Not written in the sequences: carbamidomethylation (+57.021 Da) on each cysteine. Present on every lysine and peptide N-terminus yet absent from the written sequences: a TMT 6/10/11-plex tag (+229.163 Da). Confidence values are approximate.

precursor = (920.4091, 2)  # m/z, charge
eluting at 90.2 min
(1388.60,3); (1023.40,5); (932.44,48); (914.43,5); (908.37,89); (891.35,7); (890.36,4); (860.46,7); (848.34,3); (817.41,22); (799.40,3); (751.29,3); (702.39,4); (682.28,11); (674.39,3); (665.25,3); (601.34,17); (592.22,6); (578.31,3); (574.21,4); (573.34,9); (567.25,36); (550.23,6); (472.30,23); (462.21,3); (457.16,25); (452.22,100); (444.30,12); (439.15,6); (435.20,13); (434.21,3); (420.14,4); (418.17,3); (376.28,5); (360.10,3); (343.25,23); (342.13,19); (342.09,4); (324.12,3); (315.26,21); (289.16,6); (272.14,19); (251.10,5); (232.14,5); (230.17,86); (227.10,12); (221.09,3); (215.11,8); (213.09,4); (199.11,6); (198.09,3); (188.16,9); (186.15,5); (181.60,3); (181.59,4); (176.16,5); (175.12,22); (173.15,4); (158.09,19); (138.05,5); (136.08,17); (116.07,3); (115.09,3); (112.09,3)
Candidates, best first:
1) LEETDDPEDDYGGR: 99%
Elemental formula: C73[13C]4H115N18[15N]O33
Calculated mass: 1838.8009 Da
Precursor error: +1.5 ppm
Matched intensity: 88%
Bonds covered: 12 of 13
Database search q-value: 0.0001
Stretches of unproven order: P7-E8
Fragment annotation:
Imm-R-NH3	112.09
Imm-Y	136.08
y1-NH3+	158.09
y1+	175.12
internal PE-CO	199.11
internal DP	213.09
y2-NH3+	215.11
internal YG	221.09
internal PE	227.10
whole tag	230.17
y2+	232.14
y3-NH3+	272.14
y3+	289.16
a1+	315.26
internal DPE-H2O	324.12
internal EDD-H2O	342.09
internal DPE	342.13
b1+	343.25
internal EDD	360.10
y4-H2O+	434.21
y4-NH3+	435.20
a2+	444.30
y4+	452.22
internal DDPE	457.16
b2+	472.30
y5-NH3+	550.23
y5+	567.25
a3+	573.34
b3+	601.34
y6-NH3+	665.25
a4+	674.39
y6+	682.28
b4+	702.39
b5-H2O+	799.40
b5+	817.41
y8-H2O+	890.36
y8-NH3+	891.35
y8+	908.37
b6-H2O+	914.43
b6+	932.44
y9+	1023.40
b10+	1388.60

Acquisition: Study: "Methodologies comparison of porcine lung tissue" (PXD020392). Sample: Sus scrofa domesticus. Conditions of this sample: material: lung tissue; tmt mix: control and hydrogen sulfide inhalation lung samples; fraction: fraction 4. For digestion, trypsin was used. Fragmentation: HCD; instrument: Orbitrap Fusion Lumos.